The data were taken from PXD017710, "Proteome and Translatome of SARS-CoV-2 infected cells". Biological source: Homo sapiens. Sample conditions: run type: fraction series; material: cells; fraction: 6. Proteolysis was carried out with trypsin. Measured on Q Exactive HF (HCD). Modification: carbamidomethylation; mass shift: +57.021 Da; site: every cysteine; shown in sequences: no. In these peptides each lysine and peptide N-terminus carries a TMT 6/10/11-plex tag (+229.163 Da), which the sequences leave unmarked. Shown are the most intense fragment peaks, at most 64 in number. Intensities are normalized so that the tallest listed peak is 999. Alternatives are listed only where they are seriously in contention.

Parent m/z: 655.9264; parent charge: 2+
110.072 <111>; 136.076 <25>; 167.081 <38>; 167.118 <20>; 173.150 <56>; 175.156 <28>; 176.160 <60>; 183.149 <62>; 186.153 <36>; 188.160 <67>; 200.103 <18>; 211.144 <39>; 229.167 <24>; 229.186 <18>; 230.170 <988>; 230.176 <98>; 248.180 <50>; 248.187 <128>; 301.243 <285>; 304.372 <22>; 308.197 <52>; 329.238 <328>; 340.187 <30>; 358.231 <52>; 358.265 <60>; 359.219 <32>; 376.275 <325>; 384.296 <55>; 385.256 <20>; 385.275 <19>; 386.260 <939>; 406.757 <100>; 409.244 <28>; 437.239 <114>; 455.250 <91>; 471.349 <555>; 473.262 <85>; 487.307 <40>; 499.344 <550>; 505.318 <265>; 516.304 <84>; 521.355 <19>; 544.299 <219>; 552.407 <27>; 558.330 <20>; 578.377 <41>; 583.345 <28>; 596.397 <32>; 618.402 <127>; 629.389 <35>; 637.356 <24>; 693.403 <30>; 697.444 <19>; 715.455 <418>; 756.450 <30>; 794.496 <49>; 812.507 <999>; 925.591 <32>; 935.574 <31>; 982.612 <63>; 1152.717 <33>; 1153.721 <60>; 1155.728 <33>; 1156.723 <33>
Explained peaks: 183.149 is int(LP-CO); 211.144 is int(LP); 230.170 is intact tag; 301.243 is a1; 308.197 is int(LPP); 329.238 is b1; 340.187 is int(PLE); 358.231 is y4(2+); 358.265 is a2; 376.275 is y1; 386.260 is b2; 406.757 is y5(2+); 437.239 is int(PPLE); 471.349 is a3; 487.307 is y2-H2O; 499.344 is b3; 505.318 is y2; 596.397 is b4; 618.402 is y3; 697.444 is y4-H2O; 715.455 is y4; 794.496 is y5-H2O; 812.507 is y5; 925.591 is y6; 935.574 is b7; 982.612 is y7
Putative peptide: VGLPPLEK
Match probability: 0.99
Mods: only the fixed ones
Precursor mass error: +0.6 ppm
Explained intensity: 78%
Backbone bonds with an ion: 7 of 7
From protein: Trifunctional enzyme subunit beta, mitochondrial (HADHB, P55084)
Location: 409-416
Order not shown by the fragments: none